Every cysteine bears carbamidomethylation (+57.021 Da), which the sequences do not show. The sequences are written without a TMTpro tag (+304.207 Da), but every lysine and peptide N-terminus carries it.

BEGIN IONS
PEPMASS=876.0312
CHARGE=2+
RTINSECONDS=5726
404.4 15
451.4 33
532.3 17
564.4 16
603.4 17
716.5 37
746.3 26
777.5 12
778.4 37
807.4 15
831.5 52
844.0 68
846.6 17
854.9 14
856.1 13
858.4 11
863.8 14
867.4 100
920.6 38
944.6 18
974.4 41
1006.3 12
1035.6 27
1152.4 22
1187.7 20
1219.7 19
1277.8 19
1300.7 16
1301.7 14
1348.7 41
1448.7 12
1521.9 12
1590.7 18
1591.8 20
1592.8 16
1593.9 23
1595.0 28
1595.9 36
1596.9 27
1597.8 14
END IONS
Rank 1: NLALDINELK
Confidence in the match: 0.99
Mods: only the fixed ones
Molecular formula: C66[13C]14H137N15[15N]4O23
Calculated monoisotopic mass: 1750.0486 Da
Mass error: -0.4 ppm
Share of listed intensity explained: 44%
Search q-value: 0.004
Taxon: Homo sapiens
Neutral mass: 1750.048 Da
Labelled peaks: 451.4 [y1], 532.3 [b2], 564.4 [y2], 603.4 [b3], 716.5 [b4], 807.4 [y4], 831.5 [b5], 867.4 [prec-H2O^2], 920.6 [y5], 944.6 [b6], 1035.6 [y6], 1187.7 [b8], 1219.7 [y8], 1300.7 [b9], 1301.7 [b9+i]

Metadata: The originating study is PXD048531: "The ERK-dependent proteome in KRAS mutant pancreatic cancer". The biological material was derived from Homo sapiens. Sample details: material: cultured cells; health: pancreatic ductal adenocarcinoma (KRAS mutant); extract: total peptides (global proteome); multiplexed conditions: SCH772984 1 uM vs vehicle (DMSO), 1 h and 24 h; fraction: 8. The protease here was trypsin. Instrument and fragmentation method: Orbitrap Fusion Lumos, CID. The fragment scans are low resolution (about ±0.5 m/z).